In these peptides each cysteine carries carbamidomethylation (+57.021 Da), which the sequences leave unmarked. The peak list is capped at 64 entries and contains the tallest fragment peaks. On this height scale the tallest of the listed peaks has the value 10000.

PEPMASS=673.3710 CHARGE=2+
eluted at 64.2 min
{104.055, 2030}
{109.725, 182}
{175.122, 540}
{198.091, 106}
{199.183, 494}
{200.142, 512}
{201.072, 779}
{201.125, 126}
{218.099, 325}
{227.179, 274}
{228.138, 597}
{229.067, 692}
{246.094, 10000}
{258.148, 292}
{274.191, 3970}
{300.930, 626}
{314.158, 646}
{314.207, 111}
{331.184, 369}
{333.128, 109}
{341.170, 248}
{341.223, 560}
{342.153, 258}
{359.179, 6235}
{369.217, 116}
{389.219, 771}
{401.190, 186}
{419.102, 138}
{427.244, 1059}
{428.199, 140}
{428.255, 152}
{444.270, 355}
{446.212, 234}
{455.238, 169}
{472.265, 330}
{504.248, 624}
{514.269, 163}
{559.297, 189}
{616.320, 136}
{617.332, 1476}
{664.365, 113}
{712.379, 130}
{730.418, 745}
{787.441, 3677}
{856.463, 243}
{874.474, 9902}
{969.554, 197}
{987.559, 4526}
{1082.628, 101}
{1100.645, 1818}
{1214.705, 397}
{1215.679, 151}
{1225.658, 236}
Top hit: MNLLSGLLDDVR (99%)
Monoisotopic mass: 1344.7071 Da
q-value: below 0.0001
Protein: Phenylalanine--tRNA ligase beta subunit (pheT, A0AAW8RFV6)
Taxon: Carnobacterium divergens
Matched peaks: y1 = 175.122, y2 = 274.191, y3 = 389.219, y4 = 504.248, y5 = 617.332, y6 = 730.418, y7 = 787.441, y8 = 874.474, y9 = 987.559, y10 = 1100.645, b2 = 246.094, b3 = 359.179, b4 = 472.265, b5 = 559.297, b6 = 616.320, y8-H2O = 856.463, y9-H2O = 969.554, y10-H2O = 1082.628, b2-NH3 = 229.067, b3-H2O = 341.170, b3-NH3 = 342.153, b4-NH3 = 455.238, b7-NH3 = 712.379, a2 = 218.099, a3 = 331.184, a4 = 444.270, precursor-H2O^2+ = 664.365, int. LL-CO = 199.183, int. NL-CO = 200.142, int. LS = 201.125, int. LL = 227.179, int. NL = 228.138, int. LSG = 258.148, int. NLL = 341.223, int. NLLS = 428.255, Imm-M = 104.055

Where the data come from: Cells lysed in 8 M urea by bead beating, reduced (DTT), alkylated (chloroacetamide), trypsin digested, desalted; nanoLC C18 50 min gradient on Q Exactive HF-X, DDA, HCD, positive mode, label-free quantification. Sample conditions: material: bacterial cells; medium: meat simulation medium; time: exponential growth phase. Proteolytic enzyme: trypsin. For these measurements the instrument was Q Exactive HF-X and fragmentation was done by HCD.